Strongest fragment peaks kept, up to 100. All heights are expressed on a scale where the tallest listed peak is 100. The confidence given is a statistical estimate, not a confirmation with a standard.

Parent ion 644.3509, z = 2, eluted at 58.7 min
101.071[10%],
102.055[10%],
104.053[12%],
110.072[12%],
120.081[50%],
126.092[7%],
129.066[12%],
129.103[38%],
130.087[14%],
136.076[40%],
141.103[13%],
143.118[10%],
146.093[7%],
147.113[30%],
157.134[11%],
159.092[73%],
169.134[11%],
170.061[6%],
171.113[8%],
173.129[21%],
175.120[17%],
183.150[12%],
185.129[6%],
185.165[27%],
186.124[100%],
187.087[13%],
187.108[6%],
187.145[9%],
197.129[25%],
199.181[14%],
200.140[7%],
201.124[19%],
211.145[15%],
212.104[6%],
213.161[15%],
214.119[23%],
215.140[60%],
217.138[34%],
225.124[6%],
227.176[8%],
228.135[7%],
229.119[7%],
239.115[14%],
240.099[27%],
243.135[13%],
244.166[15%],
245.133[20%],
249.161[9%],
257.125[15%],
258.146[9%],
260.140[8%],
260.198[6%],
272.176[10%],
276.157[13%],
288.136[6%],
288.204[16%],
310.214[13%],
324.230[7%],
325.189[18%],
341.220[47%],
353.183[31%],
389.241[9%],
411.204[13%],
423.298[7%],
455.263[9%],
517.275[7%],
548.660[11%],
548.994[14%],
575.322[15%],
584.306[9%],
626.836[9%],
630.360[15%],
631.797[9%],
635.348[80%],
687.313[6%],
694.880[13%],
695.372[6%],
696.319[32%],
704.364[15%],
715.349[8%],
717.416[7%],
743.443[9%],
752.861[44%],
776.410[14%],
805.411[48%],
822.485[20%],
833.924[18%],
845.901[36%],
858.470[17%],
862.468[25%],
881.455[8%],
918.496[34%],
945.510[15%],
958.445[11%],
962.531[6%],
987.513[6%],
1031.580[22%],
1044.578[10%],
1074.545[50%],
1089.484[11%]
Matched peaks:
147.113	y1
276.157	y2
389.241	y3
575.322	y4
704.364	y5
805.411	y6
918.496	y7
1031.580	y8
257.125	b2
129.103	y1-H2O
130.087	y1-NH3
258.146	y2-H2O
239.115	b2-H2O
240.099	b2-NH3
353.183	b3-NH3
695.372	b6-H2O
881.455	b7-H2O
101.071	a1
635.348	parent-H2O^2+
102.055	imm(E)
159.092	imm(W)
Proposed peptide: QQILTEWLEK
Confidence: 99%
Monoisotopic mass: 1286.6871 Da | Mass error: +0.2 ppm | Matched intensity: 29% | Bonds covered: 8 of 9 | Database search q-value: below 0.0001 | Order taken from the database: none
Looks chimeric with: ELWIEREDFMENPPK/3 at m/z 644.98, with b2 243.135, y2 244.166, y3 341.220, y4 455.263, y5 584.306, y6 715.349

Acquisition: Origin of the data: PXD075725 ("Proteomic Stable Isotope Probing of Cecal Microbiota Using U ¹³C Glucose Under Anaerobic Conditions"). Conditions of this sample: organism: mouse cecal microbiota; treatment: 100% U-13C glucose labelling; medium: deoxygenated M9 medium with 0.3 g/L sodium thioglycolate; setting: anaerobic incubation. Protein cleavage by trypsin. Tandem mass spectra were obtained on Orbitrap Fusion Lumos by means of HCD fragmentation.